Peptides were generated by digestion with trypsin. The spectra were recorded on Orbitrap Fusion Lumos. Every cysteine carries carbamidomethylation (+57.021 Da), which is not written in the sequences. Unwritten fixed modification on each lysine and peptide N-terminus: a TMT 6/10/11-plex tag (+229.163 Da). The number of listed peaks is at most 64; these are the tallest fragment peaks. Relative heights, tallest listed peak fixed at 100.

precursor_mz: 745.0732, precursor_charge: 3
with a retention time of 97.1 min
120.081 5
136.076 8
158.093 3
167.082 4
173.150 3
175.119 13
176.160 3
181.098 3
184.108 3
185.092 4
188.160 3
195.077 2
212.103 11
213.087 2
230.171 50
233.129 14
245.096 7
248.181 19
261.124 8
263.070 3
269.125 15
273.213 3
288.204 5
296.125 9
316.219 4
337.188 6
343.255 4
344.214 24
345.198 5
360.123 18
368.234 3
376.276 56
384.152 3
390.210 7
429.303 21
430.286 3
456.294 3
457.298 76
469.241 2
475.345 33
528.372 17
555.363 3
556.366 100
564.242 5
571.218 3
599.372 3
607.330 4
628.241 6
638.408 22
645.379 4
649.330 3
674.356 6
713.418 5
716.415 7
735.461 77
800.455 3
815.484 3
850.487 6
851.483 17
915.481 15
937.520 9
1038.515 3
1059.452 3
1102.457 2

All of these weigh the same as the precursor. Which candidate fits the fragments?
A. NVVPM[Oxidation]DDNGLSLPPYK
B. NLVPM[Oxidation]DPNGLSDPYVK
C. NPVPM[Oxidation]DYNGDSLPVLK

Candidate B, NLVPM[Oxidation]DPNGLSDPYVK. Ion matches (b and y): 2 for A, 12 for B and 2 for C.

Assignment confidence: high
Peak assignments: 376.276: y1; 475.345: y2; 638.408: y3; 735.461: y4; 368.234: y4++; 850.487: y5; 937.520: y6; 344.214: b1; 457.298: b2; 556.366: b3; 800.455: b5; 915.481: b6; 851.483: b6-CH4SO; 316.219: a1; 429.303: a2; 528.372: a3; 184.108: internal PN-CO; 185.092: internal DP-CO; 212.103: internal PN; 213.087: internal DP; 233.129: internal PY-CO; 245.096: internal PM[Oxidation]; 261.124: internal PY; 263.070: internal M[Oxidation]D; 269.125: internal PNG; 360.123: internal PM[Oxidation]D; 384.152: internal DPNG; 469.241: internal PNGLS; 571.218: internal PM[Oxidation]DPN; 628.241: internal PM[Oxidation]DPNG; 136.076: imm(Y); 230.171: cleaved tag